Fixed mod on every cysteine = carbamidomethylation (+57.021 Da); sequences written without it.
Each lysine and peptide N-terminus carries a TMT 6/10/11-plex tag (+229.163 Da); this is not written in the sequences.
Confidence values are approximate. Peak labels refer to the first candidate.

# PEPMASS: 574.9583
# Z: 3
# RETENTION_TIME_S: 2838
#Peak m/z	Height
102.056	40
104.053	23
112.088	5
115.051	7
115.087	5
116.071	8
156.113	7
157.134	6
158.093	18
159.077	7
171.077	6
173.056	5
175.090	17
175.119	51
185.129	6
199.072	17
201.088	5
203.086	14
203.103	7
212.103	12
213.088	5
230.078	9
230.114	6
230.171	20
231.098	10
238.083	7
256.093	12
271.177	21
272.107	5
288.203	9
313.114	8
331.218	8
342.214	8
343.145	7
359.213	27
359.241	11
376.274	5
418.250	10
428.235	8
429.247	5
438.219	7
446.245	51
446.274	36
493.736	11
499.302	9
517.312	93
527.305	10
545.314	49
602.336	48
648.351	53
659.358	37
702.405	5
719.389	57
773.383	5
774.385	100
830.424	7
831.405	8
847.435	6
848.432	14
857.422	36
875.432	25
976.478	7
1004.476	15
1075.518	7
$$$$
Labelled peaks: y1 +R = 175.119 | y2 +L = 288.203 | y3 +A = 359.241 | y4 +S = 446.274 | y5 +A = 517.312 | y6 +M = 648.351 | y7 +A = 719.389 | y8 +E = 848.432 | b1 +E = 359.213 | b2 +S = 446.245 | b3 +V = 545.314 | b4 +G = 602.336 | b5 +G = 659.358 | b6 +D = 774.385 | b7 +T = 875.432 | b8 +E = 1004.476 | b9 +A = 1075.518 | y1-NH3 = 158.093 | y2-NH3 = 271.177 | y3-NH3 = 342.214 | y4-NH3 = 429.247 | y5-H2O = 499.302 | y8-H2O = 830.424 | y8-NH3 = 831.405 | b2-H2O = 428.235 | b3-H2O = 527.305 | b7-H2O = 857.422 | a1 = 331.218 | a2 = 418.250 | a7 = 847.435 | a8 = 976.478 | internal GG = 115.051 | internal AL-CO = 157.134 | internal AS = 159.077 | internal GD = 173.056 | internal AM-CO = 175.090 | internal AL = 185.129 | internal EA = 201.088 | internal AM = 203.086 | internal TE-CO = 203.103 | internal ASA-H2O = 212.103 | internal TE-H2O = 213.088 | internal GGD = 230.078 | internal ASA = 230.114 | internal TE = 231.098 | immonium E = 102.056 | immonium M = 104.053 | immonium R-NH3 = 112.088 | tag ion = 230.171
Likeliest peptide: ESVGGDTEAMASALR
ID confidence: 99%
Modified residues: only the fixed ones; Molecular formula: C67[13C]4H120N19[15N]O27S; Mass error: +4.3 ppm; Explained intensity: 90%; Backbone bonds with an ion: 14 of 14; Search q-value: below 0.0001; From protein: Mannose-6-phosphate isomerase (Mpi, Q924M7); Residues: 181-195; Organism: Mus musculus; Order not shown by the fragments: none

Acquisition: The sample comes from Mus musculus. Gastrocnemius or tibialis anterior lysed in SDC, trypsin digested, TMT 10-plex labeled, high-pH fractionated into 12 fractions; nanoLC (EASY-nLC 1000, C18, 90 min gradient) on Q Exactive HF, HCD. The sample: material: skeletal muscle. The protein sample was treated with trypsin for digestion. Tandem mass spectra were obtained on Q Exactive HF.